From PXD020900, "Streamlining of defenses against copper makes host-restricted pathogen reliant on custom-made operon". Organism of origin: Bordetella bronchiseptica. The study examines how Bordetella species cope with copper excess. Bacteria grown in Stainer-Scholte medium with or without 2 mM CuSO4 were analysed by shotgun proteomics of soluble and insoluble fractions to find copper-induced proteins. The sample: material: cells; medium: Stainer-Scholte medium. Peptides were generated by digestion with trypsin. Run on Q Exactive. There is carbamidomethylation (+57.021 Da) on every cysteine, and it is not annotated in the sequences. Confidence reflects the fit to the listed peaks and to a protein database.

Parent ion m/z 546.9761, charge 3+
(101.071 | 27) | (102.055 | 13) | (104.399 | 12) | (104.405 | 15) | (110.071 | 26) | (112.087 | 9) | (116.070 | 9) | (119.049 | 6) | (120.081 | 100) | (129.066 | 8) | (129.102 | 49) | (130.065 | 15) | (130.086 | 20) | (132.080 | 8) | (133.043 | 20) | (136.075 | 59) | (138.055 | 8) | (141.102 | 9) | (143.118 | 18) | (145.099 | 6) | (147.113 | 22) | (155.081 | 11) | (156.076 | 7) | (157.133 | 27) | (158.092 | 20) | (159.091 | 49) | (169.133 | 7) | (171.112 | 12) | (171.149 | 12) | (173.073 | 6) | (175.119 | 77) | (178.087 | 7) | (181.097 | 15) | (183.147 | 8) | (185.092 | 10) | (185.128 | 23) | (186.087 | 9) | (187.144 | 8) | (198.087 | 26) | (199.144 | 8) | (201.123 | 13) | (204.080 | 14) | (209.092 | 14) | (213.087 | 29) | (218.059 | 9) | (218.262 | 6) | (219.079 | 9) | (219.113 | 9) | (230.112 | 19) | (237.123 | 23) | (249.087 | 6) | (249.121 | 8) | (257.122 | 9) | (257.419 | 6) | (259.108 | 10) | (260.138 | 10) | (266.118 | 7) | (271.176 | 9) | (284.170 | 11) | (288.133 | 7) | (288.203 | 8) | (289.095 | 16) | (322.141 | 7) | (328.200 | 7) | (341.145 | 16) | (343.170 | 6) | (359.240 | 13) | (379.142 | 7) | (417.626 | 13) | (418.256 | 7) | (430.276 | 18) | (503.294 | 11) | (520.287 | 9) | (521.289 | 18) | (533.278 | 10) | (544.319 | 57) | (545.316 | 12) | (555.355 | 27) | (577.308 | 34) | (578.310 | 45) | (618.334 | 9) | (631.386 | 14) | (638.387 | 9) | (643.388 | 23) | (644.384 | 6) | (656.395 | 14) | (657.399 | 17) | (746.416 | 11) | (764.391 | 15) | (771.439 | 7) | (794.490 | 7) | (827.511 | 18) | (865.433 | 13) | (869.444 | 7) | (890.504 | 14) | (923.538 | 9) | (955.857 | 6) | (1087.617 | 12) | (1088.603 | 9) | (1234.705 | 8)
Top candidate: KLEALTPDQVNAALR (prob. 99%)
Mods: none
Calculated mass: 1637.9101 Da
Error: -2.2 ppm
Matched intensity: 21%
Bonds covered: 9 of 14
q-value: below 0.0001
Species: Bordetella bronchiseptica
Observed mass: 1637.906 Da
Stretches of unproven order: K1-L5, P7-D8
Labelled peaks: 175.119: y1 | 288.203: y2 | 359.240: y3 | 430.276: y4 | 544.319: y5 | 643.388: y6 | 771.439: y7 | 555.355: b5 | 656.395: b6 | 158.092: y1-NH3 | 271.176: y2-NH3 | 869.444: y8-NH3 | 638.387: b6-H2O | 101.071: immonium Q | 102.055: immonium E | 112.087: immonium R-NH3